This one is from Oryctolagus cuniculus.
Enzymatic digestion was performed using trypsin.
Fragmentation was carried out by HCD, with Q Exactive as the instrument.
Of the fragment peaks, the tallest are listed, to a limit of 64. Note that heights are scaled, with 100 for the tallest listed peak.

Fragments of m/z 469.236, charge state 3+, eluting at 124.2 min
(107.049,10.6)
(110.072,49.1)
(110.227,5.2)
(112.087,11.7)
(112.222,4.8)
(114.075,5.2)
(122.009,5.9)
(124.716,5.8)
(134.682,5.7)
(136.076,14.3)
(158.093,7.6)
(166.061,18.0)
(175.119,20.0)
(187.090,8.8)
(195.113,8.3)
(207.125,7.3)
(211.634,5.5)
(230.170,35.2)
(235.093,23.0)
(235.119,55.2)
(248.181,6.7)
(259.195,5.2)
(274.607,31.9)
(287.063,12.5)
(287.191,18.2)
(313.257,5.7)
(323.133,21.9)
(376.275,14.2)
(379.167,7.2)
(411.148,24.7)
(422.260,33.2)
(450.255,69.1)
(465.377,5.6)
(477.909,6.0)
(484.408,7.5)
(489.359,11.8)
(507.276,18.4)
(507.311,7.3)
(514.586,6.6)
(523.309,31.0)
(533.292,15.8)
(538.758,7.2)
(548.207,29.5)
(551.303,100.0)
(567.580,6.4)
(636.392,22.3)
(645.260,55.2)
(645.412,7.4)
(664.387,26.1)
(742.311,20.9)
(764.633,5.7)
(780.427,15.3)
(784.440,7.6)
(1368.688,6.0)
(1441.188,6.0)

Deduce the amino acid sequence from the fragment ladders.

Precursor m/z 469.236, charge 3+, neutral mass 1404.686 Da.

Series: y; read from: C-terminus; start: water plus a proton (19.018):
y1 175.119: +156.101 = R
y3 411.148: +236.029 = a gap (could be C(+45.99) + S, in either order)
y4 548.207: +137.059 = H
y5 645.260: +97.053 = P
y6 742.311: +97.051 = P
From: last y ion; to: whole peptide (MH+); difference: 663.38 = a gap, left open

b-ion series, N-terminus onward, starting at 1.007 (a proton):
b1 287.191: +286.184 = G with the terminal +229.16
b2 450.255: +163.064 = Y
b3 551.303: +101.048 = T
b4 664.387: +113.084 = L/I

Partial sequence: (+229.16)-GYTLPPH[236.029]R. L is written for L/I.

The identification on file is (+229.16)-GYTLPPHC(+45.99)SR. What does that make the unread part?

236.029: C(+45.99)S, 236.029 by calculation
Its calculated mass is 1404.685 Da, and the precursor gives 1404.686.

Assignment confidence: confident, 99%
Ion assignments: y1 +R 175.119; y3 +C(+45.99)S 411.148; y4 +H 548.207; y4^2+ 274.607; y5 +P 645.260; y5^2+ 323.133; y6 +P 742.311; b1 +(+229.16)-G 287.191; b2 +Y 450.255; b3 +T 551.303; b4 +L 664.387; y1-NH3 158.093; b3-H2O 533.292; a1 259.195; a2 422.260; a3 523.309; a4 636.392; internal PP 195.113; internal PH-CO 207.125; internal PH 235.119; internal HC(+45.99) 287.063; imm H 110.072; imm R-NH3 112.087; imm Y 136.076; tag ion 230.170